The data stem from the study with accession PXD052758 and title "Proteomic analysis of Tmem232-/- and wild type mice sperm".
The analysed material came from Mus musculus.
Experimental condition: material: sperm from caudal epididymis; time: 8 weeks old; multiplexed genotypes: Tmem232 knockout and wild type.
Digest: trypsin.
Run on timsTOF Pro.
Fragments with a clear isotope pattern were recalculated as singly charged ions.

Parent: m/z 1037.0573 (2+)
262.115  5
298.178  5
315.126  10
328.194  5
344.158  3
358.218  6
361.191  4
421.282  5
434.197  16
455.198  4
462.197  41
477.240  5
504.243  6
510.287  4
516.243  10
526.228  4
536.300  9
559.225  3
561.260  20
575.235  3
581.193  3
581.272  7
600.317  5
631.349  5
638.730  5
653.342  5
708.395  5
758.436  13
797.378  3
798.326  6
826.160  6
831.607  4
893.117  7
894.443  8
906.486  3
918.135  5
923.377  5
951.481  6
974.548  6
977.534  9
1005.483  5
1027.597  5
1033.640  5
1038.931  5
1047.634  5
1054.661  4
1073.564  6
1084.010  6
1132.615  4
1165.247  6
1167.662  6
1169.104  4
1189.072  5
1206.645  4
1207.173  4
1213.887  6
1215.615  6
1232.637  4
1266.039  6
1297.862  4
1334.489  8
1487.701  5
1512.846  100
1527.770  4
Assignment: AENFVPPLLDAVLIDYQR (low)
Observed mass: 2072.100 Da
Fragment ions: y4 = 581.272, y7 = 906.486, y8 = 977.534, y12(2+) = 708.395, y13 = 1512.846, b3 = 315.126, b4 = 462.197, b5 = 561.260, internal PLLDA = 510.287